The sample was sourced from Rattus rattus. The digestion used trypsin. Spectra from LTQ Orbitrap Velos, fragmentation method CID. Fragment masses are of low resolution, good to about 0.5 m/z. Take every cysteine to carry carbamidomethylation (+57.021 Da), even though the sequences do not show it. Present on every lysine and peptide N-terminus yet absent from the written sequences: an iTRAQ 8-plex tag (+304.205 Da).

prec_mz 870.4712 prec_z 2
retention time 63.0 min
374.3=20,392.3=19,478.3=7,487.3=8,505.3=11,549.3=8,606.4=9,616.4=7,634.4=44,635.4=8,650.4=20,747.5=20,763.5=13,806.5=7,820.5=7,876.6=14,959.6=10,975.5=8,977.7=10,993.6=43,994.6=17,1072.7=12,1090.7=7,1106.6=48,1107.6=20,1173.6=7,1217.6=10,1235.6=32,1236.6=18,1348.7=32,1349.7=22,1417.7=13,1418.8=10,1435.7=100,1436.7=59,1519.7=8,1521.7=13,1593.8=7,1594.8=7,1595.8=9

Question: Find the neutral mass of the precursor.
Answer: A neutral mass of 1738.928 Da follows from (m/z − 1.00728) × 2.

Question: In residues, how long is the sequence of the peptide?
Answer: The peptide is 13 residues long.

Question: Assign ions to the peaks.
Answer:
478.3: y4
549.3: y5 +A
650.4: y6 +T
763.5: y7 +L
993.6: y9 +ET
1106.6: y10 +I
1235.6: y11 +E
1348.7: y12 +L
392.3: b1 +S
505.3: b2 +L
634.4: b3 +E
747.5: b4 +I
876.6: b5 +E
977.7: b6 +T
1090.7: b7 +L
374.3: y3-NH3
975.5: y9-H2O
1217.6: y11-H2O
487.3: b2-H2O
616.4: b3-H2O
959.6: b6-H2O
1072.7: b7-H2O
1173.6: b8-H2O
606.4: a3
635.4: b3 isotope
994.6: y9 isotope
1107.6: y10 isotope
1236.6: y11 isotope
1349.7: y12 isotope

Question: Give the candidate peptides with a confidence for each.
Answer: {"SLEIETLTASSER": "99%"}

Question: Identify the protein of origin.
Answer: Zinc finger protein 654 (Zfp654, D3ZMK5, Rattus norvegicus), residues 637 to 649.

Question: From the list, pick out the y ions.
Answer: y4, y5, y6, y7, y9, y10, y11 and y12.

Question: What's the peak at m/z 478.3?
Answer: m/z 478.3 is due to y4, that is, the last 4 residues (SSER), charge 1+.